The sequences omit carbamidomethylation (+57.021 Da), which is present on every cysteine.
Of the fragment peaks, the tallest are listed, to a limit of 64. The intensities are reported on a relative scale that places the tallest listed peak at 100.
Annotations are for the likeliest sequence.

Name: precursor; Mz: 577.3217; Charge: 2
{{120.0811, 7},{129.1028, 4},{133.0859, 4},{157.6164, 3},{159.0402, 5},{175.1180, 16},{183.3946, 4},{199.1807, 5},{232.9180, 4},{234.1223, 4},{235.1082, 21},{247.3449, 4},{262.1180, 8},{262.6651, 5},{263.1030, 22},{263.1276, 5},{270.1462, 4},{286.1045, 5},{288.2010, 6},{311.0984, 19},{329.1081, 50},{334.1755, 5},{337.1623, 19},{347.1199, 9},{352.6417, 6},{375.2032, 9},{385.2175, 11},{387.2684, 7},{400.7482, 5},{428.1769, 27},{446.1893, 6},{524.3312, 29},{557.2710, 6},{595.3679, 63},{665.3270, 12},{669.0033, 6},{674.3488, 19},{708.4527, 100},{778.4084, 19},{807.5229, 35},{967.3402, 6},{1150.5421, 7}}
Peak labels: 159.0402: b1; 175.1180: y1; 288.2010: y2; 329.1081: b3-H2O; 347.1199: b3; 387.2684: y3; 428.1769: b4-H2O; 446.1893: b4; 524.3312: y4; 595.3679: y5; 708.4527: y6; 807.5229: y7
Peptide: [Carbamyl]-DSTVLAHVLR (99%)
Explained intensity: 58% | From protein: Cytoplasmic tRNA 2-thiolation protein 1 (CTU1, Q7Z7A3) | Position in protein: 63-72 | Protein's organism: Homo sapiens | Neutral mass: 1152.629 Da | Residues whose order the peaks leave open: S2-T3

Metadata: The origin of the sample is Homo sapiens. Sample conditions: run type: fraction series; strain: HEK293; material: cells; fraction: 11. The proteins were cleaved with trypsin. The data were collected using HCD fragmentation.